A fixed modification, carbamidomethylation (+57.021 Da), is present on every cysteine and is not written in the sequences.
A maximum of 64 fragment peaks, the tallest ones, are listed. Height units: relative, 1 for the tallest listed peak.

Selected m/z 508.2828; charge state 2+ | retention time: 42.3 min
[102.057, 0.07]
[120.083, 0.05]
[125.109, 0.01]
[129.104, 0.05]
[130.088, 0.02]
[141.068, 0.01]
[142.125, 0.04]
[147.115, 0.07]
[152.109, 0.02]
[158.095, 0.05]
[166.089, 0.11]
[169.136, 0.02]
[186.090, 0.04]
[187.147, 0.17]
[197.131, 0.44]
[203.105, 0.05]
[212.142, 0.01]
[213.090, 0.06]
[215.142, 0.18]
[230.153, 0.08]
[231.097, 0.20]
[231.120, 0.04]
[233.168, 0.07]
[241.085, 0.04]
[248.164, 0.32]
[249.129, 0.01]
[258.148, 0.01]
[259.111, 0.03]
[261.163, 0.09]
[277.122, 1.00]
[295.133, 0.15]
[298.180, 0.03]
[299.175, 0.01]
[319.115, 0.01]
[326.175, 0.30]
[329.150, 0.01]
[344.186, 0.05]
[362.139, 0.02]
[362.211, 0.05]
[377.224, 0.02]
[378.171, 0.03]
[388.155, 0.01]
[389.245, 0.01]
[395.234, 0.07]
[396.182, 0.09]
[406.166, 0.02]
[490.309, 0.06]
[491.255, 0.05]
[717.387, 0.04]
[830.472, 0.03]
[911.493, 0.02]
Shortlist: {"NAINDVLEK": "90%"}
PTMs: none | Molecular formula: C43H74N12O16 | Monoisotopic mass: 1014.5346 Da | Explained intensity: 9% | Bonds covered: 4 of 8 | Protein: lipoate--protein ligase (CKN69_08190, A0A2R7ZZB9) | Taxon: Carnobacterium divergens
Fragment annotation: 102.057 -> Imm-E | 129.104 -> y_1-H2O | 130.088 -> y_1-NH3 | 147.115 -> y_1 | 158.095 -> a_2 | 186.090 -> b_2 | 258.148 -> y_2-H2O | 299.175 -> b_3 | 389.245 -> y_3 | 717.387 -> y_6 | 830.472 -> y_7

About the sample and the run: Conditions of this sample: material: bacterial cells; medium: meat simulation medium; time: exponential growth phase. The proteins underwent trypsin digestion. Fragmentation was carried out by HCD, with Q Exactive HF-X as the instrument.